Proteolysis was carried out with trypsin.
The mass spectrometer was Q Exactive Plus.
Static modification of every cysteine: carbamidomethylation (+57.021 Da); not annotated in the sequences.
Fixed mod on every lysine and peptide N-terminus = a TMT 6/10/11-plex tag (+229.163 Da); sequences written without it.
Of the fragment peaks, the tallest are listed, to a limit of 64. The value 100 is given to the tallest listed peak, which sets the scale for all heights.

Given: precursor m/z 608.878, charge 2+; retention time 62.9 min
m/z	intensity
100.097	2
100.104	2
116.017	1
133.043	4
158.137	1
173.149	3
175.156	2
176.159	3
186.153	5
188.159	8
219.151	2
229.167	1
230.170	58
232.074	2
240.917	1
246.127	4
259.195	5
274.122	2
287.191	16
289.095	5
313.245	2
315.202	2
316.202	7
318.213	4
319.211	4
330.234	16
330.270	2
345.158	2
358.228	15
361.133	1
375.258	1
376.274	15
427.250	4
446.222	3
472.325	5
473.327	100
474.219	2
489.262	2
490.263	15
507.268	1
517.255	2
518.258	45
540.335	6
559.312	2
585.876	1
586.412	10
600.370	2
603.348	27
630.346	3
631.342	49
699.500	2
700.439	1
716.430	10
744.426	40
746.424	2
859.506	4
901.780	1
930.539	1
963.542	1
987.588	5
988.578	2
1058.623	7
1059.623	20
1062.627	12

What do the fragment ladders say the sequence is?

Precursor m/z 608.878 at 2+ works out to 1215.741 Da neutral mass.

In the y series, reading runs from the C-terminus and begins at water plus a proton (19.018):
y1 376.274: +357.256 = K(+229.16)
y2 473.327: +97.053 = P
y3 586.412: +113.085 = L/I
y4 699.500: +113.088 = L/I
Mass difference, last y ion to MH+: 517.25 = perhaps C(+57.02) + Q, after taking off the terminal +229.16 (order unknown)

Here is the b series, read from the N-terminus and starting from a proton (1.007):
b1 287.191: +286.184 = G with the terminal +229.16
b2 358.228: +71.037 = A
b3 518.258: +160.030 = C(+57.02)
b4 631.342: +113.084 = L/I
b5 744.426: +113.084 = L/I
End of the b ladder to MH+ - H2O: 454.31 = perhaps K(+229.16) + P (order unknown)

Peptide: GACLLPK | calculated mass: 1215.742 Da. Caveat: nothing in these steps tells L from I.

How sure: 0.99
Annotation:
376.274  y1 +K
473.327  y2 +P
586.412  y3 +L
699.500  y4 +L
287.191  b1 +G
358.228  b2 +A
518.258  b3 +C
631.342  b4 +L
744.426  b5 +L
259.195  a1
330.234  a2
490.263  a3
603.348  a4
716.430  a5
232.074  internal AC
246.127  internal CL-CO
274.122  internal CL
345.158  internal ACL
133.043  imm(C(cam))
230.170  cleaved tag